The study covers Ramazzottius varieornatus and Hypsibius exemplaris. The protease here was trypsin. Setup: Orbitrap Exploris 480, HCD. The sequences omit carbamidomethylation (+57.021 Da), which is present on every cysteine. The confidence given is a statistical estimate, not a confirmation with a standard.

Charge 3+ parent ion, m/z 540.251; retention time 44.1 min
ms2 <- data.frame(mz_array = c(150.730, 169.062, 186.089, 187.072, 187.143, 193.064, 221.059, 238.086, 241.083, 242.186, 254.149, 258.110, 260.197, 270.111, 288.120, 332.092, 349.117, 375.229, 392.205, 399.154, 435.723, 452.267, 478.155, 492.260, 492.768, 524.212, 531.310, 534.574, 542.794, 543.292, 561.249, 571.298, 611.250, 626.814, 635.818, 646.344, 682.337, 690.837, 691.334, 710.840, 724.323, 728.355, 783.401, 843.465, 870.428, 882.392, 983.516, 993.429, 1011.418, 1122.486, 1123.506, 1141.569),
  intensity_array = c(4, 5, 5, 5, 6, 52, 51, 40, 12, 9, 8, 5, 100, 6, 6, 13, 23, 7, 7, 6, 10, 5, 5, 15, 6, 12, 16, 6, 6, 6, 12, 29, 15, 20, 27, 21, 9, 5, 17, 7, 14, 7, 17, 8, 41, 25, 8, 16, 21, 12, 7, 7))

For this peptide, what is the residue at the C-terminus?
Lysine, written K.

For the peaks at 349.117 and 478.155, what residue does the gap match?
Measured gap 129.038 versus residue mass 129.043: a match to glutamate (E).

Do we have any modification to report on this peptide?
Yes. Reportable: dioxidation on M1.

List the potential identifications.
#1 M[Dioxidation]GQEGTLSHDGVDLK (0.90)

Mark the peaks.
y2+ 260.20; a2+ 193.06; b2+ 221.06; y8+ 870.43; y11++ 571.30; y12++ 635.82; b3+ 349.12; y6+ 646.34; y12-H2O++ 626.81; y13-NH3++ 691.33; y7+ 783.40; y5+ 531.31; y9++ 492.26; b3-NH3+ 332.09; y8++ 435.72; y2-H2O+ 242.19; y9+ 983.52; y14++ 728.36; y7++ 392.21; y11+ 1141.57; y3+ 375.23; y10++ 13C 543.29; internal-EGT 288.12; precursor-NH3+++ 534.57; y10++ 542.79; internal-EGT-H2O 270.11; internal-EG 187.07; y13-H2O++ 690.84; internal-QE 258.11; b4+ 478.16; internal-EG-H2O 169.06; internal-GQ 186.09

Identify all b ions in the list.
b2, b3 and b4.